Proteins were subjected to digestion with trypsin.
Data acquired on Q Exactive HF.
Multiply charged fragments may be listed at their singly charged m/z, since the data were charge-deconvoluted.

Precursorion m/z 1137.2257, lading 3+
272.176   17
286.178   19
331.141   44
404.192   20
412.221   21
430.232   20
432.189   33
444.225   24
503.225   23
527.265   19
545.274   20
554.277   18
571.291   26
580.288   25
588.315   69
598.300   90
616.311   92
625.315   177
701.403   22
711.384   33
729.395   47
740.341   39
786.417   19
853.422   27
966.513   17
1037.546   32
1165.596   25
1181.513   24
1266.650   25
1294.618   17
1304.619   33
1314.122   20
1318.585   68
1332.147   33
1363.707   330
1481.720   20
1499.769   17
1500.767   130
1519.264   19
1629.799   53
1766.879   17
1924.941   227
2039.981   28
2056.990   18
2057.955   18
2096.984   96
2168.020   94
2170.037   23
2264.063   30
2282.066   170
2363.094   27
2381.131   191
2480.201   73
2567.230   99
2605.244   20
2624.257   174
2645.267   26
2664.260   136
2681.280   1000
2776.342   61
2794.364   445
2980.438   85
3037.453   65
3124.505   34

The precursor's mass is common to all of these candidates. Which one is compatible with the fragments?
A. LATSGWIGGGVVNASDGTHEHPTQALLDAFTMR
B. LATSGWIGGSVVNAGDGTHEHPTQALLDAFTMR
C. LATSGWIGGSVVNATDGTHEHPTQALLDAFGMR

Choose B, LATSGWIGGSVVNAGDGTHEHPTQALLDAFTMR. b and y ions matched to peaks: 26 for A, 31 for B and 17 for C.

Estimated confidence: almost certain, 99%
Peaks accounted for: 554.28 is y_4, 625.32 is y_5, 740.34 is y_6, 853.42 is y_7, 966.51 is y_8, 1037.55 is y_9, 1165.60 is y_10, 1266.65 is y_11, 1363.71 is y_12, 1500.77 is y_13, 1629.80 is y_14, 1766.88 is y_15, 1924.94 is y_17, 2039.98 is y_18, 2096.98 is y_19, 2168.02 is y_20, 2282.07 is y_21, 2381.13 is y_22, 2480.20 is y_23, 2567.23 is y_24, 2624.26 is y_25, 2681.28 is y_26, 2794.36 is y_27, 2980.44 is y_28, 3037.45 is y_29, 3124.51 is y_30, 286.18 is b_3, 430.23 is b_5, 616.31 is b_6, 729.40 is b_7, 786.42 is b_8, 2264.06 is y_21-H2O, 2664.26 is y_26-NH3, 1332.15 is y_26-H2O^2+, 2776.34 is y_27-H2O, 1481.72 is y_28-H2O^2+, 412.22 is b_5-H2O, 598.30 is b_6-H2O, 711.38 is b_7-H2O, 588.32 is a_6, 701.40 is a_7, 331.14 is int. SGW, 432.19 is int. TSGW, 444.23 is int. SGWI